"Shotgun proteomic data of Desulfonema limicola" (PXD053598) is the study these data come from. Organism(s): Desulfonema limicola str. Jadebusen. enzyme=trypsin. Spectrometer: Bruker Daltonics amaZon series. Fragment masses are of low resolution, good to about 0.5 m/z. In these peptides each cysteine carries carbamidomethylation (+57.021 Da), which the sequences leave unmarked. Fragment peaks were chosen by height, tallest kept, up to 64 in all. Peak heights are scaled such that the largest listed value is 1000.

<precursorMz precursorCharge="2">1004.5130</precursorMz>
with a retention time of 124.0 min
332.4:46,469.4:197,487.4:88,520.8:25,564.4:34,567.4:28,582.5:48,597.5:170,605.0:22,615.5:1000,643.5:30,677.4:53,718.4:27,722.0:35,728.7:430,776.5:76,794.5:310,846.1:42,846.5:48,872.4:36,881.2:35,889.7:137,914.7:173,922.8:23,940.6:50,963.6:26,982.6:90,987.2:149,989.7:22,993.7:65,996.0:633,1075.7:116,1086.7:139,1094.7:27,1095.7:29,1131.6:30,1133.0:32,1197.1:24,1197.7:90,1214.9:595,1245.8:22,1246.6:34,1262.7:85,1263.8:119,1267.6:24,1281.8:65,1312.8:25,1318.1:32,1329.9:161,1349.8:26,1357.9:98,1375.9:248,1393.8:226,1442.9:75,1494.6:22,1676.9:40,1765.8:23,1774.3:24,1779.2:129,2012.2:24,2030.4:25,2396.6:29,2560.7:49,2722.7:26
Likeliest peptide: MVSTFLDQATWLPGEGKK [firm]
Mods: none | Elemental formula: C91H142N22O27S | Monoisotopic mass: 2007.0135 Da | Error: -1.0 ppm | Share of listed intensity explained: 72% | Backbone bonds with an ion: 11 of 17 | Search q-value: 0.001 | Species: Desulfonema limicola | Residues whose order the peaks leave open: M1-V2, T4-F5, P13-E15, G16-K18
Annotation: 332.4 y3 | 615.5 y6 | 728.7 y7 | 914.7 y8 | 1086.7 y10 | 1214.9 y11 | 1329.9 y12 | 1442.9 y13 | 722.0 y13++ | 846.1 y15++ | 889.7 y16++ | 794.5 b7 | 993.7 b9 | 1094.7 b10 | 1393.8 b12 | 1676.9 b15 | 597.5 y6-H2O | 1197.7 y11-NH3 | 1312.8 y12-NH3 | 776.5 b7-H2O | 1262.7 b11-H2O | 1263.8 b11-NH3 | 1375.9 b12-H2O | 996.0 precursor-H2O++